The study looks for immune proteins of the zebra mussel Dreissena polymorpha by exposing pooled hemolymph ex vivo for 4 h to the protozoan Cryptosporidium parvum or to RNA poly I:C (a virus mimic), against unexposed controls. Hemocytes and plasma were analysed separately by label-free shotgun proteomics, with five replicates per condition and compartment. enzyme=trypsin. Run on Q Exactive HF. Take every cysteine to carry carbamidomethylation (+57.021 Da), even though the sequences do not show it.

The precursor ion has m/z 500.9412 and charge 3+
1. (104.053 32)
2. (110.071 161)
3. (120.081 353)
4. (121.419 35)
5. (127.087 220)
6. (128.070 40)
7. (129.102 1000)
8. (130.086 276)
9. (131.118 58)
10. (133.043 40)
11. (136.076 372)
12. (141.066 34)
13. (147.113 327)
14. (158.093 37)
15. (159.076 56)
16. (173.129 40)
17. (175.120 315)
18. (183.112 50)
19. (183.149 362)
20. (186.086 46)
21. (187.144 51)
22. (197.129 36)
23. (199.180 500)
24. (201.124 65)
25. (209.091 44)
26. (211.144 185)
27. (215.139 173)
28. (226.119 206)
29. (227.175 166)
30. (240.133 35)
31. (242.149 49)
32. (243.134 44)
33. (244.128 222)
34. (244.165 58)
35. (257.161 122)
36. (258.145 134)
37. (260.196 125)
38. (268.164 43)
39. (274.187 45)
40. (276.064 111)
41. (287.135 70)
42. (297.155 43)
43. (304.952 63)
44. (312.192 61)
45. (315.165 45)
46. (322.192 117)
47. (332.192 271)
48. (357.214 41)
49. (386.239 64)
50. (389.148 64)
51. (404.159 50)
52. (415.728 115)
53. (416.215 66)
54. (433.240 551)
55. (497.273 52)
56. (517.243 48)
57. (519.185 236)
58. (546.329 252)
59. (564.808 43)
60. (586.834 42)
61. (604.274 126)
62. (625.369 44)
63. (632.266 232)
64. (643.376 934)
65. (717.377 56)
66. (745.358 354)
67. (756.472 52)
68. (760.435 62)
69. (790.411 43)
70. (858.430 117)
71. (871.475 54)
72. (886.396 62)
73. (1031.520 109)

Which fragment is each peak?
y(1)-H2O 129.10
y(1)-NH3 130.09
Imm-C(cam) 133.04
int TG-H2O 141.07
y(1) 147.11
int GQ-CO 158.09
int TG 159.08
int LP-CO 183.15
int GQ 186.09
int LT-CO 187.14
int LT-H2O 197.13
a(2) 199.18
int LP 211.14
int LT 215.14
b(2) 227.18
int DK 244.13
y(2)-H2O 257.16
y(2)-NH3 258.15
int CD 276.06
int TGQ 287.14
int PLT 312.19
y(3)-NH3 315.17
y(6)^2 322.19
y(3) 332.19
int LDK 357.21
int CDL 389.15
int DKC 404.16
y(4)-NH3 416.22
y(4) 433.24
int PLTGQ 497.27
int LDKC 517.24
int DKCD 519.19
y(5) 546.33
y(6)-H2O 625.37
y(6) 643.38
b(6) 745.36
y(7) 756.47
b(7) 858.43
y(8) 871.48
y(9) 1031.52

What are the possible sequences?
ILDKCDLPLTGQK
Assignment confidence: 99%

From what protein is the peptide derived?
Uncharacterized protein (DPMN_089938, A0A9D4KX91), residues 216 to 228.

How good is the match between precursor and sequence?
Theoretical m/z = 500.9412, thus error = 0.0 ppm.

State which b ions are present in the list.
b2, b6 and b7.

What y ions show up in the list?
y1, y3, y4, y5, y6, y7, y8 and y9.